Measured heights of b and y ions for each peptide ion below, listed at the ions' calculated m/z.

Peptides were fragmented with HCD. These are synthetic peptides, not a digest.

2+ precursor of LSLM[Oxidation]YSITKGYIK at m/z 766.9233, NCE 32
```
147.113:410 = y1
201.123:370 = b2
260.197:240 = y2
314.207:240 = b3
423.260:60 = y3
461.243:220 = b4
480.282:400 = y4
536.805:80 = y9 2+
608.377:230 = y5
610.323:549 = y10 2+
624.306:50 = b5
666.865:300 = y11 2+
709.424:430 = y6
710.381:370 = y12 2+
822.508:340 = y7
909.540:829 = y8
1072.604:999 = y9
1110.586:50 = b10
1219.639:200 = y10
1273.650:120 = b11
1332.723:70 = y11
```

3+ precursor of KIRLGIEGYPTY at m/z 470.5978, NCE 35
```
182.081:999 = y1
242.186:10 = b2
283.129:130 = y2
341.242:30 = b6 2+
380.182:60 = y3
398.287:20 = b3
405.763:50 = b7 2+
434.274:260 = b8 2+
515.806:519 = b9 2+
564.332:60 = b10 2+
568.393:20 = b5
614.856:30 = b11 2+
681.477:30 = b6
810.520:60 = b7
867.541:190 = b8
1030.604:190 = b9
```

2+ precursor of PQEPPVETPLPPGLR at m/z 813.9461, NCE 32
```
175.119:30 = y1
226.119:330 = b2
355.161:270 = b3
442.277:30 = y4
452.214:30 = b4
539.330:190 = y5
588.343:50 = y11 2+
636.869:999 = y12 2+
648.335:20 = b6
749.467:280 = y7
777.378:20 = b7
850.515:180 = y8
878.425:20 = b8
979.557:140 = y9
1078.625:50 = y10
1088.562:10 = b10
1175.678:240 = y11
1272.731:569 = y12
1401.774:130 = y13
```